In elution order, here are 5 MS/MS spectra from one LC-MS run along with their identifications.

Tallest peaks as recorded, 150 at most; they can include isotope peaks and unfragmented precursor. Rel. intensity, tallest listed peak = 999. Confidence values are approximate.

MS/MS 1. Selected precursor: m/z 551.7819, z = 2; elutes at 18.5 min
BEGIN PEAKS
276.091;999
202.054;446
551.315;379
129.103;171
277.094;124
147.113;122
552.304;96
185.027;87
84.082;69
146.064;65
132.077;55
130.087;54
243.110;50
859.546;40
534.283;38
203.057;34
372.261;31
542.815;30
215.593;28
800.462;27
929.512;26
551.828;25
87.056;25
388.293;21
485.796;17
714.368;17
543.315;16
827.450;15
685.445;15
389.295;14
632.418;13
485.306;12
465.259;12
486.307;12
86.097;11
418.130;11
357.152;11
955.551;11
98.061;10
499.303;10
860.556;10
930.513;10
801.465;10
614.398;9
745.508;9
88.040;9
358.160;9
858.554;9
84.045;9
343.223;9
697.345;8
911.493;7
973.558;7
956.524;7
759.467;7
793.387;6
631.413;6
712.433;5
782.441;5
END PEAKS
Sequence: (+42.01)-MEDANKPKK (90%)
PTMs: acetylation on the N-terminus
Chemical formula: C46H79N13O16S
Precursor mass error: +0.4 ppm
Residues whose order the peaks leave open: N5-K6, P7-K8
Assigned peaks:
  147.113 y1
  372.261 y3
  614.398 y5
  685.445 y6
  343.223 y6^2+
  800.462 y7
  929.512 y8
  465.259 y8^2+
  418.130 b3
  129.103 y1-H2O
  130.087 y1-NH3
  911.493 y8-H2O
  357.152 b6-H2O^2+
  146.064 a1
  84.045 imm(E-H2O)
  84.082 imm(K-NH3)
  87.056 imm(N)
  88.040 imm(D)
  801.465 y7 isotope
  930.513 y8 isotope

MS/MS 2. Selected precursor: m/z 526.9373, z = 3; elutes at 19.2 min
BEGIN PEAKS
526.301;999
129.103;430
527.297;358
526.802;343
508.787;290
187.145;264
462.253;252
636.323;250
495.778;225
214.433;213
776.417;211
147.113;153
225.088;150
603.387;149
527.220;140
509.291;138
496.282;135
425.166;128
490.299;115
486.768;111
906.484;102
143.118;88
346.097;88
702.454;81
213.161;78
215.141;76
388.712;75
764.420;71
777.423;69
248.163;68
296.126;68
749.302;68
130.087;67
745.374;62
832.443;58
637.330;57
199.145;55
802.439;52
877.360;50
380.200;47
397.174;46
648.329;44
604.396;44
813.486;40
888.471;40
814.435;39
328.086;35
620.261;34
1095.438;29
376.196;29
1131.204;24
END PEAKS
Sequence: KDSDSSEQVLTNKK (90%)
PTMs: none
Chemical formula: C64H111N19O27
Precursor mass error: +0.2 ppm
Residues whose order the peaks leave open: K1-S6, T11-K13
Assigned peaks:
  147.113 y1
  490.299 y4
  603.387 y5
  702.454 y6
  620.261 b6
  749.302 b7
  877.360 b8
  129.103 y1-H2O
  130.087 y1-NH3
  813.486 y7-NH3

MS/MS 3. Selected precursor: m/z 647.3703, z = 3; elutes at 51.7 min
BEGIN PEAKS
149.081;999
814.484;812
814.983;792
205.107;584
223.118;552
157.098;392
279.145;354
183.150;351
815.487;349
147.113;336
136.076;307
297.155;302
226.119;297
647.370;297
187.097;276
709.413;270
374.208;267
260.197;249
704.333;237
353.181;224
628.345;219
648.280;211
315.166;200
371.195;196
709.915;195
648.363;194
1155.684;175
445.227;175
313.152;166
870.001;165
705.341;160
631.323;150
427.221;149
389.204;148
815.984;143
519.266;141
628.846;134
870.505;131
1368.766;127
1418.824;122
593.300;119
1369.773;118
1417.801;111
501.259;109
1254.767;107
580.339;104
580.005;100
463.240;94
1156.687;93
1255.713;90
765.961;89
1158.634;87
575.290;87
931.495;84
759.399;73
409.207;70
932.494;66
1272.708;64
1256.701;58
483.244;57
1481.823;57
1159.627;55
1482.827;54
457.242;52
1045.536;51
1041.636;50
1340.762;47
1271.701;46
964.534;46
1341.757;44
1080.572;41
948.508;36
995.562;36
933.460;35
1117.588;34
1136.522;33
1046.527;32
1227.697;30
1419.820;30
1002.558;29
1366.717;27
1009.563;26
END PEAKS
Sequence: SPQPIYVNSTRPNIIIK (99%)
PTMs: none
Chemical formula: C88H146N24O25
Precursor mass error: -0.0 ppm
Residues whose order the peaks leave open: S1-Q3, S9-I15
Assigned peaks:
  147.113 y1
  260.197 y2
  1041.636 y9
  1155.684 y10
  1254.767 y11
  1417.801 y12
  709.413 y12^2+
  765.961 y13^2+
  814.484 y14^2+
  313.152 b3
  870.001 y15-NH3^2+
  157.098 a2
  647.370 p^3+
  374.208 int(PIY)
  136.076 imm(Y)
  709.915 y12^2+ isotope
  814.983 y14^2+ isotope
  815.487 y14^2+ 2nd isotope
  815.984 y14^2+ 3rd isotope
  870.505 y15-NH3^2+ isotope
  1156.687 y10 isotope

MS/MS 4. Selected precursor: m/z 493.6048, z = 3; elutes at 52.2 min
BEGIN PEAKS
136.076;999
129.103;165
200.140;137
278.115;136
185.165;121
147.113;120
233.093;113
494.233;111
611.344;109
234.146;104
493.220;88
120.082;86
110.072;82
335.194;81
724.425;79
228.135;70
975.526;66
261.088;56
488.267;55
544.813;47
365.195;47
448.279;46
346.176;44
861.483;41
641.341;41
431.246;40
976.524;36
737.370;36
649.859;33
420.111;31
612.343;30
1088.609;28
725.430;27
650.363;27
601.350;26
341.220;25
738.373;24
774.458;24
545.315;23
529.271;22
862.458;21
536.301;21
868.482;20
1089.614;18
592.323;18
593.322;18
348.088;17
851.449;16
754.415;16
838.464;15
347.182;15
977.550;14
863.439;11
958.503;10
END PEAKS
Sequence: YNIINHIYLTSK (99%)
PTMs: none
Chemical formula: C69H107N17O19
Precursor mass error: -0.2 ppm
Residues whose order the peaks leave open: Y1-N2
Assigned peaks:
  147.113 y1
  234.146 y2
  335.194 y3
  448.279 y4
  611.344 y5
  724.425 y6
  861.483 y7
  431.246 y7^2+
  975.526 y8
  488.267 y8^2+
  1088.609 y9
  544.813 y9^2+
  601.350 y10^2+
  278.115 b2
  868.482 b7
  129.103 y1-H2O
  958.503 y8-NH3
  536.301 y9-NH3^2+
  649.859 y11-NH3^2+
  261.088 b2-NH3
  737.370 b6-H2O
  851.449 b7-NH3
  200.140 int(NI-CO)
  228.135 int(NI)
  341.220 int(NII)
  365.195 int(INH)
  110.072 imm(H)
  136.076 imm(Y)
  545.315 y9^2+ isotope
  612.343 y5 isotope
  650.363 y11-NH3^2+ isotope
  725.430 y6 isotope
  738.373 b6-H2O isotope
  976.524 y8 isotope
  1089.614 y9 isotope

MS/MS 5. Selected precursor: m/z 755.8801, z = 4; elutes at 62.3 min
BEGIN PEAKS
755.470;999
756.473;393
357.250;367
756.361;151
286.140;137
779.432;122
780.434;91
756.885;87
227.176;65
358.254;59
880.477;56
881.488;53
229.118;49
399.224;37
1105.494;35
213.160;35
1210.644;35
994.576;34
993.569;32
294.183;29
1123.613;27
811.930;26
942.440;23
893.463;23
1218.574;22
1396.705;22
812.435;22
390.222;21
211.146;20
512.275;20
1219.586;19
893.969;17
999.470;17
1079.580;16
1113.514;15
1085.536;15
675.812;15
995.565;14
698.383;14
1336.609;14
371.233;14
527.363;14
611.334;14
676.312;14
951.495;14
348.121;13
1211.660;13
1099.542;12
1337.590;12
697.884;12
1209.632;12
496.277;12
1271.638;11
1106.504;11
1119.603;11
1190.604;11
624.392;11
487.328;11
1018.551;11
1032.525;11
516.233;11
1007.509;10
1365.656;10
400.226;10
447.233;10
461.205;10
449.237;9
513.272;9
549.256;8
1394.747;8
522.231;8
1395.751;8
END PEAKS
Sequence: LLLDSYTSNNNYEVDENNKGIHNLLK (90%)
PTMs: none
Chemical formula: C131H206N36O46
Precursor mass error: +0.9 ppm
Residues whose order the peaks leave open: L3-S8, N10-Y12, E13-V14, D15-I21, N23-K26
Assigned peaks:
  487.328 y4
  624.392 y5
  1394.747 y12
  697.884 y12^2+
  811.930 y14^2+
  227.176 b2
  893.463 b8
  1007.509 b9
  1099.542 y19-NH3^2+
  1218.574 b11-NH3
  1105.494 b19-NH3^2+
  698.383 y12^2+ isotope
  812.435 y14^2+ isotope
  1219.586 b11-NH3 isotope
  1395.751 y12 isotope

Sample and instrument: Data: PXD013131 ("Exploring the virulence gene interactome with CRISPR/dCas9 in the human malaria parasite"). The material is from Plasmodium falciparum 3D7. The study identifies proteins associated with var virulence gene regulatory elements in Plasmodium falciparum by targeting a tagged, catalytically inactive Cas9 to var promoters or introns, cross-linking, and immunoprecipitating chromatin for label-free proteomics. A non-targeted dCas9 strain served as background control, with replicate immunoprecipitations per strain. Cleaved with trypsin. Instrument = Q Exactive HF-X; fragmentation = HCD.